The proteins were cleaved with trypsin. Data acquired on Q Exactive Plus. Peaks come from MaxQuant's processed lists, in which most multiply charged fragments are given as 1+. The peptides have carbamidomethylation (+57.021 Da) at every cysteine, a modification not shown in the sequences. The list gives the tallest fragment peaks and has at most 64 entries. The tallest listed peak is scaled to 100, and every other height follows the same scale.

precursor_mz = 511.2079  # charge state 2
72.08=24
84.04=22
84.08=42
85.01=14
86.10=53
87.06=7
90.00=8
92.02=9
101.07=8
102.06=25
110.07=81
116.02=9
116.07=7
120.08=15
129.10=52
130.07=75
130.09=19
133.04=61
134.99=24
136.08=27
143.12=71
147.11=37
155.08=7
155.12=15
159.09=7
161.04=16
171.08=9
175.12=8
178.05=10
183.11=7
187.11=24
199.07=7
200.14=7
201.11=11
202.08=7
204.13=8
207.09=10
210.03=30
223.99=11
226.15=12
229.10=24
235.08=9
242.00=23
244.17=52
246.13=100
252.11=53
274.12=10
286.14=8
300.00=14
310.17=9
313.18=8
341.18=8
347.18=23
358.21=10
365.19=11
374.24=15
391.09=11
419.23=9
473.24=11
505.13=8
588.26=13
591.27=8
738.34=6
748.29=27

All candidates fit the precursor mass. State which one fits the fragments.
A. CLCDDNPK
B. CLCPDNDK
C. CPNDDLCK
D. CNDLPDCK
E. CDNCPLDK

CLCDDNPK (A). Matches among the b and y ions: 7 for A, 4 for B, 1 for C, 1 for D and 1 for E.

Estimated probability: 0.99
Peak assignments: K-NH3 immonium (84.08) | L/I immonium (86.10) | N immonium (87.06) | y_1-H2O (129.10) | y_1-NH3 (130.09) | a_1 (133.04) | y_1 (147.11) | y_2-H2O (226.15) | y_2 (244.17) | a_2 (246.13) | b_2 (274.12) | y_3-NH3 (341.18) | y_3 (358.21) | int(CDD) (391.09) | y_4 (473.24) | int(CDDN) (505.13) | y_5 (588.26) | y_6 (748.29)